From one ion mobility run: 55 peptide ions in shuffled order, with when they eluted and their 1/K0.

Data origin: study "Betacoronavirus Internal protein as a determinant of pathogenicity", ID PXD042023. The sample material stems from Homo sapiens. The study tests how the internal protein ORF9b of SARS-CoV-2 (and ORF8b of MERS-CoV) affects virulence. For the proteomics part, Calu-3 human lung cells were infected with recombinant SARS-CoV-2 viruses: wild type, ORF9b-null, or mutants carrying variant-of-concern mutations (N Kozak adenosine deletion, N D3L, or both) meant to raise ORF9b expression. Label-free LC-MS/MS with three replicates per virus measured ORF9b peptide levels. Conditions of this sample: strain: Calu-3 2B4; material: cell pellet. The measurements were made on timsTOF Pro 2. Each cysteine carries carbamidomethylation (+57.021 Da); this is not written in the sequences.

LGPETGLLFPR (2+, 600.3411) RT 41.9 min; 1/K0 = 0.924
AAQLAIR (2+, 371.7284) RT 16.7 min; 1/K0 = 0.715
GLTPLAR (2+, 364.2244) RT 20.5 min; 1/K0 = 0.733
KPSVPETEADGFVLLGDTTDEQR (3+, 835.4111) RT 40.6 min; 1/K0 = 1.076
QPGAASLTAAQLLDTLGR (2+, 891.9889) RT 48.0 min; 1/K0 = 1.109
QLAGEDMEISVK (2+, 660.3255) RT 31.8 min; 1/K0 = 0.958
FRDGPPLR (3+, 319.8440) RT 15.4 min; 1/K0 = 0.677
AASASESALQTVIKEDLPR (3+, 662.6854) RT 40.7 min; 1/K0 = 0.934
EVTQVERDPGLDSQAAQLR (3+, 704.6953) RT 28.3 min; 1/K0 = 0.973
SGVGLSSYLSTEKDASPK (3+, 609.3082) RT 30.8 min; 1/K0 = 0.871
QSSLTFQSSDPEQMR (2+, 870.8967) RT 29.8 min; 1/K0 = 1.076
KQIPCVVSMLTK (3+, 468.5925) RT 34.8 min; 1/K0 = 0.719
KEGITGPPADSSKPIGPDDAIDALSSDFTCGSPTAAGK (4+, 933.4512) RT 43.1 min; 1/K0 = 0.987
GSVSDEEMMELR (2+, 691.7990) RT 31.9 min; 1/K0 = 0.944
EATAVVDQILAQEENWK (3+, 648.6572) RT 48.1 min; 1/K0 = 0.905
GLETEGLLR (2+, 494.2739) RT 31.1 min; 1/K0 = 0.833
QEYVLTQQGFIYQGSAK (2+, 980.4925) RT 38.9 min; 1/K0 = 1.160
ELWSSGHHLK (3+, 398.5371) RT 15.3 min; 1/K0 = 0.711
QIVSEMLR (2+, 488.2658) RT 28.9 min; 1/K0 = 0.828
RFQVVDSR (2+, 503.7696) RT 14.0 min; 1/K0 = 0.829
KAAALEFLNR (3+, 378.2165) RT 28.5 min; 1/K0 = 0.699
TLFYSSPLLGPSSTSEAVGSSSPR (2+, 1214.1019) RT 44.1 min; 1/K0 = 1.307
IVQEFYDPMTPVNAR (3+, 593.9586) RT 40.4 min; 1/K0 = 0.869
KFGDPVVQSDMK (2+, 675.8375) RT 23.2 min; 1/K0 = 0.946
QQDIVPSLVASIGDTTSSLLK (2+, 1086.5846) RT 54.5 min; 1/K0 = 1.268
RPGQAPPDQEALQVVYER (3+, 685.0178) RT 32.6 min; 1/K0 = 0.906
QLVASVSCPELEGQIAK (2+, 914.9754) RT 38.0 min; 1/K0 = 1.127
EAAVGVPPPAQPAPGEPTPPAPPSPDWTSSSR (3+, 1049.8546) RT 40.3 min; 1/K0 = 1.096
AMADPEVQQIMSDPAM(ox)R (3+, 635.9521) RT 37.7 min; 1/K0 = 0.898
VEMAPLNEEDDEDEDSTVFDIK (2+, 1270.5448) RT 44.6 min; 1/K0 = 1.286
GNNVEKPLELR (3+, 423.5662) RT 20.1 min; 1/K0 = 0.742
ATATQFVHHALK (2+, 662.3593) RT 17.2 min; 1/K0 = 0.988
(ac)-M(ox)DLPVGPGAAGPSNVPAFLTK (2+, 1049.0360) RT 49.7 min; 1/K0 = 1.206
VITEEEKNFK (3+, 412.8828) RT 16.0 min; 1/K0 = 0.761
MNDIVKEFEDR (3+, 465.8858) RT 33.6 min; 1/K0 = 0.780
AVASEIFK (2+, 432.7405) RT 25.8 min; 1/K0 = 0.793
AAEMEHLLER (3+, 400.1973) RT 25.0 min; 1/K0 = 0.741
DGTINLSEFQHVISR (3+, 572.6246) RT 42.9 min; 1/K0 = 0.876
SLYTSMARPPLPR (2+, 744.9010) RT 33.2 min; 1/K0 = 1.060
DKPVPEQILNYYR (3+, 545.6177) RT 38.7 min; 1/K0 = 0.821
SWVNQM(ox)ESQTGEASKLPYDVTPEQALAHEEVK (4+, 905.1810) RT 39.3 min; 1/K0 = 1.090
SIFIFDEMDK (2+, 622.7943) RT 46.7 min; 1/K0 = 0.919
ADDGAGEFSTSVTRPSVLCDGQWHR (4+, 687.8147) RT 36.2 min; 1/K0 = 0.913
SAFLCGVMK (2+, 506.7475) RT 33.5 min; 1/K0 = 0.839
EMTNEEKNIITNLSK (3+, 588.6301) RT 32.8 min; 1/K0 = 0.844
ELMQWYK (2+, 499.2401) RT 33.9 min; 1/K0 = 0.829
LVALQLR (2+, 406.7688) RT 31.5 min; 1/K0 = 0.787
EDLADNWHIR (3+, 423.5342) RT 30.6 min; 1/K0 = 0.759
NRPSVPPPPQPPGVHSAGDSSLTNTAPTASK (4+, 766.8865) RT 28.6 min; 1/K0 = 0.913
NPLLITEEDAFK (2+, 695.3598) RT 41.5 min; 1/K0 = 0.980
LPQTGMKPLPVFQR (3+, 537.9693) RT 36.2 min; 1/K0 = 0.832
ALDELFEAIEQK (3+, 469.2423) RT 48.1 min; 1/K0 = 0.771
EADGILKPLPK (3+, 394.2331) RT 26.0 min; 1/K0 = 0.794
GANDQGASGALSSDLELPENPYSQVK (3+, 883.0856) RT 42.8 min; 1/K0 = 0.989
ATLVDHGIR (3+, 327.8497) RT 15.8 min; 1/K0 = 0.703